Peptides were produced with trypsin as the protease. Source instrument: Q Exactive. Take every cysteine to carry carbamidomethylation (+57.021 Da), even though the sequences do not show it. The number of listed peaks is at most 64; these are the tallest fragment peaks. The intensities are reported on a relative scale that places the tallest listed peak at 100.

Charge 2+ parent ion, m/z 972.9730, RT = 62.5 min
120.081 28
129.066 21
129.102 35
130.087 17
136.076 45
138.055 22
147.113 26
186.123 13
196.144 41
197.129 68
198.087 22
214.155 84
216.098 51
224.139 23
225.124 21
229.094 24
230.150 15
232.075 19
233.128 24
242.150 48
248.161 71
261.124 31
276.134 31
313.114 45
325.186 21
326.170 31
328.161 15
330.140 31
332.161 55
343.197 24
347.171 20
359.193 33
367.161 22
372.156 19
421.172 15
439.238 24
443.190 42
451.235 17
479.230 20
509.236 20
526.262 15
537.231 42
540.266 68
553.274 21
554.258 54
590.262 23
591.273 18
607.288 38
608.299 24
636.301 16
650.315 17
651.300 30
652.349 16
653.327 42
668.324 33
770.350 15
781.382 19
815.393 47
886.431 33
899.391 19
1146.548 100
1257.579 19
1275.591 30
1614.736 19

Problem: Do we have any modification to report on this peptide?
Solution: No modification to report.

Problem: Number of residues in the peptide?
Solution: Length: 16 residues.

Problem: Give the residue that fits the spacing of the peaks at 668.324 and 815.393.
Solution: Observed 147.069, residue mass 147.068, matched to phenylalanine (F).

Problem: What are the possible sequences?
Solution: {"QLTNNVEPYAFQYETK": "secure"}

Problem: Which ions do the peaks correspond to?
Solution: 1146.548 -> y9, 214.155 -> a2, 248.161 -> y2, 540.266 -> y4, 332.161 -> internal PYA, 554.258 -> b5-NH3, 216.098 -> internal TN, 242.150 -> b2, 815.393 -> y6, 136.076 -> imm Y, 653.327 -> b6-NH3, 607.288 -> internal PYAFQ, 129.102 -> y1-H2O, 668.324 -> y5, 359.193 -> y3-H2O, 886.431 -> y7, 261.124 -> internal PY, 276.134 -> internal FQ, 330.140 -> internal TNN, 326.170 -> b3-NH3, 1275.591 -> y10, 651.300 -> y5-NH3, 120.081 -> imm F, 147.113 -> y1, 229.094 -> internal NN, 343.197 -> b3, 233.128 -> internal PY-CO, 224.139 -> b2-H2O, 198.087 -> internal TN-H2O, 325.186 -> b3-H2O, 553.274 -> b5-H2O, 225.124 -> b2-NH3, 479.230 -> internal PYAF, 347.171 -> internal AFQ, 1257.579 -> y10-H2O, 781.382 -> b7-H2O, 130.087 -> y1-NH3, 650.315 -> y5-H2O, 328.161 -> internal NNV, 770.350 -> internal PYAFQY, 421.172 -> internal QYE, 230.150 -> y2-H2O

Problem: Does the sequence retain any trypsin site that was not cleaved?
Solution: No missed cleavages.

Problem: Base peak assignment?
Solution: The ion at m/z 1146.548 is y9, corresponding to the last 9 residues (PYAFQYETK), charge 1+.

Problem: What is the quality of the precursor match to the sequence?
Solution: Calculated m/z 972.9705 implies an error of +2.5 ppm.

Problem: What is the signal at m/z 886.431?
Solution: mz=886.431; ion=y7; description=the last 7 residues (AFQYETK), charge 1+